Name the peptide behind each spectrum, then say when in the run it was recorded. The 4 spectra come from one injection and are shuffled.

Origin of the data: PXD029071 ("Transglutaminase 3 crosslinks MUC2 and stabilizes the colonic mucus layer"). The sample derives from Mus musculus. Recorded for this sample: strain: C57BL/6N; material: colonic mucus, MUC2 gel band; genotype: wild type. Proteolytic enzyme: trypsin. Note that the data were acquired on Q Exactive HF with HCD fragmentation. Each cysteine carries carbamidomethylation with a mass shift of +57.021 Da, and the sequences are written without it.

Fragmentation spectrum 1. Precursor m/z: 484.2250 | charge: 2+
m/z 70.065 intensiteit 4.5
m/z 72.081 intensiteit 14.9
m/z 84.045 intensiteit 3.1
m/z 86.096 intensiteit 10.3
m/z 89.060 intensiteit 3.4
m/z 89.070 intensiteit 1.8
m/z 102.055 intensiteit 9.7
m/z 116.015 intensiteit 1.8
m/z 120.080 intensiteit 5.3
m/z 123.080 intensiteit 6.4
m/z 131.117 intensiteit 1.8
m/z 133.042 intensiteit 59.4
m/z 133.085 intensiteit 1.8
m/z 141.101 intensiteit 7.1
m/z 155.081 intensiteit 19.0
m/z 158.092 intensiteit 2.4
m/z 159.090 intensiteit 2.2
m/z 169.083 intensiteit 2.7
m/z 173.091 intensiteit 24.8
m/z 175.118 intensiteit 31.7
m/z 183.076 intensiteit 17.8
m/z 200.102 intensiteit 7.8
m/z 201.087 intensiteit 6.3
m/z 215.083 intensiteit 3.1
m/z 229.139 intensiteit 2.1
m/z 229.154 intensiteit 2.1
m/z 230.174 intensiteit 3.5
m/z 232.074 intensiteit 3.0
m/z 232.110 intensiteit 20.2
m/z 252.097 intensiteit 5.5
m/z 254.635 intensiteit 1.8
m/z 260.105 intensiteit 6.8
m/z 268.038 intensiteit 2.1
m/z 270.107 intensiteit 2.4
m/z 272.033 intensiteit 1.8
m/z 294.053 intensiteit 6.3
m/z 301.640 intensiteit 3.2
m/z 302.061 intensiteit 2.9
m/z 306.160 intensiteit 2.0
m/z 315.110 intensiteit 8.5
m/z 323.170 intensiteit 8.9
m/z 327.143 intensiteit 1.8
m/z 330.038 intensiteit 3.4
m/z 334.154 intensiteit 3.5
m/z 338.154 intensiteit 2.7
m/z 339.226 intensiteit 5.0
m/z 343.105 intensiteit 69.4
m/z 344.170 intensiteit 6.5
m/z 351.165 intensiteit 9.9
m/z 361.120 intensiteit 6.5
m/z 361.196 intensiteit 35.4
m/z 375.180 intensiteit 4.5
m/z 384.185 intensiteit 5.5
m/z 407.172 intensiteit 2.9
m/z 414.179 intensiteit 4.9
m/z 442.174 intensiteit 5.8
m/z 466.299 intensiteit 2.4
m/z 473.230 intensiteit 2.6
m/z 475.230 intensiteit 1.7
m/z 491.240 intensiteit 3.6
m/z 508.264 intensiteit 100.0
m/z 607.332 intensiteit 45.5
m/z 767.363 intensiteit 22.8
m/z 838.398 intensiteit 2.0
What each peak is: 72.08 imm. V; 84.05 imm. E-18; 102.06 a1; 120.08 imm. F; 133.04 imm. C(cam); 158.09 y1-17; 159.09 imm. W; 173.09 a2; 175.12 y1; 183.08 b2-18; 201.09 b2; 232.07 int AC; 232.11 int CV-28; 260.11 int CV; 306.16 int FW-28; 334.15 int FW; 343.11 b3-18; 344.17 y2-17; 361.12 b3; 361.20 y2; 384.19 y5^2+; 407.17 int CVF; 442.17 b4-18; 491.24 y3-17; 508.26 y3; 607.33 y4; 767.36 y5; 838.40 y6
Assignment: EACVFWR (0.99)
Eluted at 23.7 min

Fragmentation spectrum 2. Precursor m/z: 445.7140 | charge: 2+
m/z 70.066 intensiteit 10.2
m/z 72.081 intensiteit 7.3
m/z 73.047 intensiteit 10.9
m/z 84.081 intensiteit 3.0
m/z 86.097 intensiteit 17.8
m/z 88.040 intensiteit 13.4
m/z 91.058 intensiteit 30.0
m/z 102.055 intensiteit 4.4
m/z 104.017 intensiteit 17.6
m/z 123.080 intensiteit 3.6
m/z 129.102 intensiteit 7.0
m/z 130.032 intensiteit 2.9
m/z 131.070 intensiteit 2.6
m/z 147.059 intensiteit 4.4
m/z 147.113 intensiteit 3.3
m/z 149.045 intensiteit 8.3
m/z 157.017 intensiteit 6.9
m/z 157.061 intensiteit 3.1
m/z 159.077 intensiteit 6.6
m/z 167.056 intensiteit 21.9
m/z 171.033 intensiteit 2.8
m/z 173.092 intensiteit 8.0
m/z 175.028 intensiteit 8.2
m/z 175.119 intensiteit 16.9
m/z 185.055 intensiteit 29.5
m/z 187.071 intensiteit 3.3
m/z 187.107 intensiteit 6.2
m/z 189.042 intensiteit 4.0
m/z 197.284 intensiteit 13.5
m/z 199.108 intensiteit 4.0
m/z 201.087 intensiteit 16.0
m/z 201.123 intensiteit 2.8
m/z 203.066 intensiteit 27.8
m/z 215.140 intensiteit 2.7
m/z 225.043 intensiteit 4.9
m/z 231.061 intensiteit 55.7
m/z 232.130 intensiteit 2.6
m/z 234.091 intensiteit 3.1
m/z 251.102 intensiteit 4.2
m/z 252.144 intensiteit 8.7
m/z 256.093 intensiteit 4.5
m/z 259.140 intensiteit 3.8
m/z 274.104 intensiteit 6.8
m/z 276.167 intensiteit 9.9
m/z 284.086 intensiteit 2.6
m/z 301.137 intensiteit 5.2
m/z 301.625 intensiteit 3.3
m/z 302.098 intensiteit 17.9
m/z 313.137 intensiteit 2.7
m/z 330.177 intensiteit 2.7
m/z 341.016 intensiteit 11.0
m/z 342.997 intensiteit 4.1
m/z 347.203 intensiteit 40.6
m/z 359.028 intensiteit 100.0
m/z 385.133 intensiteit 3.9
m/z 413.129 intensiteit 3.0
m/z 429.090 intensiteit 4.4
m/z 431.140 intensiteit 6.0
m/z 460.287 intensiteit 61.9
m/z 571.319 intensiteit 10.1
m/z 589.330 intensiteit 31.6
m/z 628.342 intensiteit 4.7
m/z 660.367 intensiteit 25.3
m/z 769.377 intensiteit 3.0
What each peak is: 86.10 imm. L/I; 88.04 a1; 102.06 imm. E; 159.08 int DA-28; 173.09 int AT; 175.12 y1; 187.07 int DA; 201.09 int AE; 203.07 a2; 231.06 b2; 259.14 y2-17; 274.10 a3; 276.17 y2; 284.09 b3-18; 302.10 b3; 330.18 y3-17; 347.20 y3; 413.13 b4-18; 431.14 b4; 460.29 y4; 571.32 y5-18; 589.33 y5; 660.37 y6
Assignment: DDAELATR (0.99)
Eluted at 13.4 min

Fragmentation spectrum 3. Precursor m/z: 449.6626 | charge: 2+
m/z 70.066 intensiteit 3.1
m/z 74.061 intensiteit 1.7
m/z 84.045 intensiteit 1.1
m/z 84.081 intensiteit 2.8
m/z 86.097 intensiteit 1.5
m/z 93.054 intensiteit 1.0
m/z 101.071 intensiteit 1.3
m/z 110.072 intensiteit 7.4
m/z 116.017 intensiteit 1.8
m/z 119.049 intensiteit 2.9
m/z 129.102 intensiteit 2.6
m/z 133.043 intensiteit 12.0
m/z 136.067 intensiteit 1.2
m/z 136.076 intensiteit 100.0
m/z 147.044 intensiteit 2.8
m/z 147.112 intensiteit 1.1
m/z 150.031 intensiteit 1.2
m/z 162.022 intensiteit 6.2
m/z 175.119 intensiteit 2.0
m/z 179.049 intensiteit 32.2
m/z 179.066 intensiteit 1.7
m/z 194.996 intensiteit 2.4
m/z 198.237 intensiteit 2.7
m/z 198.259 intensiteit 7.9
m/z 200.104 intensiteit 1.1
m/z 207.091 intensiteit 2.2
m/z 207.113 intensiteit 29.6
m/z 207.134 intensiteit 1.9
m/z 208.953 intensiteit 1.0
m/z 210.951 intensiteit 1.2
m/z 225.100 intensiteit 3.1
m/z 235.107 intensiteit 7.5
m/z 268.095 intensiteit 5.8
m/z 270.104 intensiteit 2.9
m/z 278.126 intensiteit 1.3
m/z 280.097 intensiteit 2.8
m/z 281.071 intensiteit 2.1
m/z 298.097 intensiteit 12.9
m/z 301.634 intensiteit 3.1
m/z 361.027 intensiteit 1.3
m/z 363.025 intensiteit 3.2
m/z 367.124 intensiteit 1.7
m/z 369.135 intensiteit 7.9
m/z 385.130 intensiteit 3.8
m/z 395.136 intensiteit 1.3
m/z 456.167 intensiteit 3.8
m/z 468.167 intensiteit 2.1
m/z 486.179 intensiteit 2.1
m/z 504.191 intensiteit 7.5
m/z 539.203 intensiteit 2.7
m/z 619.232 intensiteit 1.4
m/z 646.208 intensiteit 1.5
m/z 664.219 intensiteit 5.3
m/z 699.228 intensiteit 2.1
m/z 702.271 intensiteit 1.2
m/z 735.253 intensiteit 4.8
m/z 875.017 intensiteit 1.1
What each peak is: 74.06 imm. T; 110.07 imm. H; 133.04 imm. C(cam); 136.08 imm. Y; 179.05 y1; 207.11 a2; 225.10 int HS; 235.11 b2; 270.10 int CH-28; 280.10 y2; 298.10 int CH; 367.12 y3; 369.14 int ACH; 385.13 int CHS; 395.14 b3; 456.17 int ACHS; 486.18 y4-18; 504.19 y4; 619.23 b5; 646.21 y5-18; 664.22 y5; 702.27 b6-18; 735.25 y6
Assignment: YACHSTC (0.99)
Eluted at 9.0 min

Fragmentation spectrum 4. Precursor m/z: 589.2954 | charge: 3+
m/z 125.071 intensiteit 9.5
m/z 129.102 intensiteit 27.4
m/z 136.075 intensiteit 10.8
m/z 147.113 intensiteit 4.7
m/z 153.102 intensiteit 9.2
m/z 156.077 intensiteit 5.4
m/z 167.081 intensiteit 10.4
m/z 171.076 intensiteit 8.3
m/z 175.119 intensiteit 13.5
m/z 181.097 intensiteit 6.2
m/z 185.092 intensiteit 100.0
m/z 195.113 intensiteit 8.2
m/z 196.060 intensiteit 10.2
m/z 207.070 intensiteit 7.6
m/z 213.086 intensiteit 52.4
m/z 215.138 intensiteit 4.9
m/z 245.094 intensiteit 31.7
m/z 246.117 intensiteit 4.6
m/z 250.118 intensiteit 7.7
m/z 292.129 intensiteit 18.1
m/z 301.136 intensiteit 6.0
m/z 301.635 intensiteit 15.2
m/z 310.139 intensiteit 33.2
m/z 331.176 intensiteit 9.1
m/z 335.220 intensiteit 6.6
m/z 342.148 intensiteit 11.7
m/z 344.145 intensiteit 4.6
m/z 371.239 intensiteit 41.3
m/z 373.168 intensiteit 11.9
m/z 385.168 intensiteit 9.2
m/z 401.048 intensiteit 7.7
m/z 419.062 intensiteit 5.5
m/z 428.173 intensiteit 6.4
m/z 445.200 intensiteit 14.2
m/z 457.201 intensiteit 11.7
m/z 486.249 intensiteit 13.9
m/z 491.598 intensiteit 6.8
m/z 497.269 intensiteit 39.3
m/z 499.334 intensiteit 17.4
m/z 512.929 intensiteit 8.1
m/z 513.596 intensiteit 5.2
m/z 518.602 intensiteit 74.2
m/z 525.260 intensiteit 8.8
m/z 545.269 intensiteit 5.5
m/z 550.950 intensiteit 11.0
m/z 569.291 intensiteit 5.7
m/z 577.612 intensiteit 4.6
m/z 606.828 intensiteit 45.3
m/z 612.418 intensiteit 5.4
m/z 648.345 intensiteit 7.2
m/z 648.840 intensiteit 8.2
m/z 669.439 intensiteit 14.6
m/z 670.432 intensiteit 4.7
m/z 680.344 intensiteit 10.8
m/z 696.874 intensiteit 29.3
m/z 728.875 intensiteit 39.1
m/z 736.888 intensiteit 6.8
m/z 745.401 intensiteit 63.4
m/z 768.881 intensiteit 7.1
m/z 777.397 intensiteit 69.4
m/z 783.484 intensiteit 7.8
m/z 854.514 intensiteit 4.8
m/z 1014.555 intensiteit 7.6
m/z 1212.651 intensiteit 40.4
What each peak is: 175.12 y1; 185.09 a2; 195.11 int PP; 213.09 b2; 245.09 int PM(ox); 292.13 b3-18; 310.14 b3; 335.22 y6^2+; 342.15 int PPM(ox); 371.24 y3; 486.25 y13^3+; 499.33 y4; 518.60 y14^3+; 550.95 y15^3+; 606.83 y11^2+; 612.42 y5; 648.35 y12-64^2+; 669.44 y6; 680.34 y12^2+; 696.87 y13-64^2+; 728.88 y13^2+; 745.40 y14-64^2+; 768.88 y14-17^2+; 777.40 y14^2+; 783.48 y7; 854.51 y8; 1014.56 y9; 1212.65 y11
Assignment: DPPPM(ox)PTCANGLKPVR (0.99)
Eluted at 16.5 min